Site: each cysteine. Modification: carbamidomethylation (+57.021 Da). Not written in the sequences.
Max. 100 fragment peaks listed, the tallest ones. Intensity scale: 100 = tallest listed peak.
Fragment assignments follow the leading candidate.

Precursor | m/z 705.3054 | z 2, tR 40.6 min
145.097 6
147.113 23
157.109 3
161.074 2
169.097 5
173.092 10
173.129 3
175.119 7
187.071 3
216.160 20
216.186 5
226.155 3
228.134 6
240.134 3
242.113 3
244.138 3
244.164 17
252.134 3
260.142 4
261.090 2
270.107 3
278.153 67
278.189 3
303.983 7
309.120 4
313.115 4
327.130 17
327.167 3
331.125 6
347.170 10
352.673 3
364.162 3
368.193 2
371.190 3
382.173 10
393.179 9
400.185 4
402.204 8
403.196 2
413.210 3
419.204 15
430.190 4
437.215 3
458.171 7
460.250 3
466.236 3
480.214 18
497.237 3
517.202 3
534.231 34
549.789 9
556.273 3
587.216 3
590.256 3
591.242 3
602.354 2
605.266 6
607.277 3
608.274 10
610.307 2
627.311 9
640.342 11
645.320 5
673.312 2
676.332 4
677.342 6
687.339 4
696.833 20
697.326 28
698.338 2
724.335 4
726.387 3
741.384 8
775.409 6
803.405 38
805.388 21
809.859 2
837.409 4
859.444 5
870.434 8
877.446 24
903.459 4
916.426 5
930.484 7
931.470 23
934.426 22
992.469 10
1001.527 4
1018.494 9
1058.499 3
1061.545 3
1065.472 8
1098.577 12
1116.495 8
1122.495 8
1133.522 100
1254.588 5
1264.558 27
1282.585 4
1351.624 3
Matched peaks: 175.12 = y1 +R, 347.17 = y3 +GD, 460.25 = y4 +I, 607.28 = y5 +M(ox), 352.67 = y6 2+ +P, 805.39 = y7 +T, 403.20 = y7 2+, 934.43 = y8 +E, 1065.47 = y9 +M, 1122.50 = y10 +G, 187.07 = b2 +EG, 157.11 = y1-H2O, 590.26 = y5-NH3, 640.34 = y6-CH4SO, 741.38 = y7-CH4SO, 870.43 = y8-CH4SO, 916.43 = y8-H2O, 1058.50 = y10-CH4SO, 270.11 = b3-H2O, 327.13 = b4-H2O, 458.17 = b5-H2O, 587.22 = b6-H2O
Sequences that fit:
1. EGTGMETPM(ox)IGDR	90%
Mods: oxidation on M9 | Elemental formula: C55H92N16O23S2 | Monoisotopic mass: 1408.5963 Da | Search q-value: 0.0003 | From protein: peptidylprolyl isomerase (FKBP4, F1MU79) | Stretches of unproven order: E1-G2, G11-D12

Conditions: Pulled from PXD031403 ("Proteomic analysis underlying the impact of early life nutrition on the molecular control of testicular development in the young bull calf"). Species: Bos taurus. Sample conditions: material: testes parenchyma. The proteins were cleaved with trypsin. Spectra were recorded on Q Exactive using HCD fragmentation.